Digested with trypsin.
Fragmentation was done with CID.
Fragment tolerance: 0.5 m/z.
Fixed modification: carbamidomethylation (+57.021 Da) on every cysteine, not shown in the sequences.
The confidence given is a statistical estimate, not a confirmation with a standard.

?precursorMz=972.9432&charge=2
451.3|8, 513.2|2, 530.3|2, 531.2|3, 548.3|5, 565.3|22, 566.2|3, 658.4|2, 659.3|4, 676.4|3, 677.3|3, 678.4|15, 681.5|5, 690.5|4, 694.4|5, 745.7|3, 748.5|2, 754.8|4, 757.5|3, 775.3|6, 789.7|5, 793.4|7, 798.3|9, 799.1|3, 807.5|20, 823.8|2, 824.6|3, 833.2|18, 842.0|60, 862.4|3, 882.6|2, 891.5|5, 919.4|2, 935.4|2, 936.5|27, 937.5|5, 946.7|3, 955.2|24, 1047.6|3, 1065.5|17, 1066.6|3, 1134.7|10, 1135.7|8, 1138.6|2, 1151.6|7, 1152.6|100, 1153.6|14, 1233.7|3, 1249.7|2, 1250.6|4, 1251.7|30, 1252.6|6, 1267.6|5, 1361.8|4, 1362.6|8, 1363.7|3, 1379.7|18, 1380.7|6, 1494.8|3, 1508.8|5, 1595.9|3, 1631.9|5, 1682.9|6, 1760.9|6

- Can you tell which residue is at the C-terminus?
  Arginine, R.

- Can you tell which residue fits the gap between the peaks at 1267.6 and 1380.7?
  They sit 113.1 apart, and that matches leucine or isoleucine (L/I) (residue mass 113.1).

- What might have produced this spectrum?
  YVSSEQVSEEEINHER[+10.0083]
Certainty: 99%

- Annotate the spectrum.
  451.3 is y3, 565.3 is y4, 676.4 is b6-18, 678.4 is y5, 690.5 is y11^2, 694.4 is b6, 793.4 is b7, 798.3 is y13^2, 807.5 is y6, 833.2 is y14-18^2, 842.0 is y14^2, 891.5 is y15^2, 919.4 is y7-17, 936.5 is y7, 937.5 is y7 M+1, 1047.6 is y8-18, 1065.5 is y8, 1066.6 is y8 M+1, 1134.7 is y9-18, 1135.7 is y9-18 M+1, 1138.6 is b10, 1152.6 is y9, 1153.6 is y9 M+1, 1233.7 is y10-18, 1249.7 is b11-18, 1250.6 is b11-17, 1251.7 is y10, 1252.6 is y10 M+1, 1267.6 is b11, 1361.8 is y11-18, 1379.7 is y11, 1380.7 is b12, 1494.8 is b13, 1508.8 is y12, 1595.9 is y13, 1631.9 is b14, 1682.9 is y14, 1760.9 is b15

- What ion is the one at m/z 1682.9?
  At m/z 1682.9: y14, corresponding to the last 14 residues (SSEQVSEEEINHER), charge 1+.

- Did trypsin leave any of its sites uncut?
  No missed cleavages.

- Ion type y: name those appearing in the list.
  y3, y4, y5, y6, y7, y8, y9, y10, y11, y12, y13, y14 and y15.